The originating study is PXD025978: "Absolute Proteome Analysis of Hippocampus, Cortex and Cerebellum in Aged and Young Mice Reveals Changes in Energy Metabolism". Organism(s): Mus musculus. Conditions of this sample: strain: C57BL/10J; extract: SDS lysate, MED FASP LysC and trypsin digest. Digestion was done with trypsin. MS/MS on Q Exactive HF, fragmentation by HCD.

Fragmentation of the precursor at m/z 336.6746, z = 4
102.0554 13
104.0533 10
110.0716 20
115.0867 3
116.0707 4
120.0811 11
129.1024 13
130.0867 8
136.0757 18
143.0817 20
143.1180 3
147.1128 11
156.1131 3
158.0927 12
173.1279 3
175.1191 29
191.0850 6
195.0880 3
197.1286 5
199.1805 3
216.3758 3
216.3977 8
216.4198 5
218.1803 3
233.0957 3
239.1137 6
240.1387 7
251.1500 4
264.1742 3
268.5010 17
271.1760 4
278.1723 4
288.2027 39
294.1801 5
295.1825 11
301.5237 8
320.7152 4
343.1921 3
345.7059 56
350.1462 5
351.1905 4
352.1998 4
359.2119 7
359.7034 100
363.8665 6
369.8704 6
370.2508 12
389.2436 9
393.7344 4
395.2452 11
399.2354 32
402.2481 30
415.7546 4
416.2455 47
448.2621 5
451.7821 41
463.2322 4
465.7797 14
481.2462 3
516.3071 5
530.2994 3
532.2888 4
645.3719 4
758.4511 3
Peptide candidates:
1) SMETHIIHTFK | strong, 90%
Mods: none
Molecular formula: C60H94N16O17S
Monoisotopic mass: 1342.6704 Da
Matched intensity: 15%
Cleavages seen: 6 of 10
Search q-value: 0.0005
From protein: Riboflavin kinase (Rfk, Q8CFV9)
Protein's organism: Mus musculus
Neutral mass: 1342.669 Da
Order taken from the database: S1-T4, H8-T9
Peaks accounted for: 102.0554 (imm(E)), 104.0533 (imm(M)), 110.0716 (imm(H)), 120.0811 (imm(F)), 129.1024 (y1-H2O), 130.0867 (y1-NH3), 147.1128 (y1), 191.0850 (a2), 294.1801 (y2), 448.2621 (y7++), 532.2888 (y4), 645.3719 (y5), 758.4511 (y6)